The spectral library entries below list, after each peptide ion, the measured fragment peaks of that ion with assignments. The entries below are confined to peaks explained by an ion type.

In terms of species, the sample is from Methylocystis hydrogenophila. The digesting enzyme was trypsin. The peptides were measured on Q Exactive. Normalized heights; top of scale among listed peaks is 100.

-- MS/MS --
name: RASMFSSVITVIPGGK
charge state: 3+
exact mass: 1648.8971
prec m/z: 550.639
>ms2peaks
    (120.081,24) = imm. F
    (129.102,5) = y_1-H2O
    (130.086,2) = y_1-NH3
    (147.113,5) = y_1
    (155.082,2) = internal-PG
    (173.129,7) = internal-TV-CO
    (185.165,6) = internal-VI-CO
    (187.108,2) = y_2-NH3
    (187.143,4) = internal-IT-CO
    (197.129,4) = internal-IT-H2O
    (201.123,9) = internal-TV
    (204.134,5) = y_2
    (212.103,2) = internal-PGG
    (213.160,3) = internal-VI
    (215.139,6) = internal-IT
    (261.156,6) = y_3
    (296.197,7) = internal-VIT-H2O
    (297.147,3) = b_5++
    (314.207,3) = internal-VIT
    (331.657,2) = b_6-H2O++
    (340.200,4) = y_4-H2O
    (358.209,100) = y_4
    (375.174,5) = b_7-H2O++
    (424.708,4) = b_8-H2O++
    (446.218,15) = b_4
    (471.293,19) = y_5
    (565.293,2) = a_5
    (570.359,12) = y_6
    (593.286,7) = b_5
    (662.303,6) = b_6-H2O
    (671.409,35) = y_7
    (680.316,7) = b_6
    (739.355,6) = a_7
    (749.340,32) = b_7-H2O
    (767.350,32) = b_7
    (784.496,18) = y_8
    (838.424,22) = a_8
    (866.417,38) = b_8
    (951.503,4) = a_9
    (979.501,5) = b_9
    (1062.539,3) = b_10-H2O
Estimated confidence: 99%

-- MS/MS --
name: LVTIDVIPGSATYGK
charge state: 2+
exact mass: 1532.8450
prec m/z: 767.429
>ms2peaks
    (129.102,3) = y_1-H2O
    (136.076,4) = imm. Y
    (147.113,3) = y_1
    (173.129,2) = internal-VT-CO
    (185.165,27) = a_2
    (187.108,2) = y_2-NH3
    (187.144,18) = internal-TI-CO
    (193.097,5) = internal-YG-CO
    (201.124,5) = internal-VT
    (204.134,3) = y_2
    (213.160,24) = b_2
    (215.139,12) = internal-TI
    (221.092,5) = internal-YG
    (229.118,3) = internal-ID
    (296.197,17) = b_3-H2O
    (314.207,19) = b_3
    (328.187,7) = internal-IDV
    (330.166,16) = internal-TID
    (367.197,4) = y_3
    (409.281,5) = b_4-H2O
    (414.198,3) = internal-PGSAT
    (429.234,15) = internal-VTID
    (441.271,3) = internal-IDVI
    (468.244,5) = y_4
    (524.309,8) = b_5-H2O
    (539.280,2) = y_5
    (542.319,12) = b_5
    (577.262,4) = internal-PGSATY
    (623.377,7) = b_6-H2O
    (626.318,2) = y_6
    (641.389,4) = b_6
    (683.336,4) = y_7
    (762.379,5) = y_8-H2O
    (780.388,100) = y_8
    (875.462,2) = y_9-H2O
    (893.472,26) = y_9
    (992.541,10) = y_10
    (1107.568,27) = y_11
    (1220.653,7) = y_12
    (1321.699,10) = y_13
Estimated confidence: 99%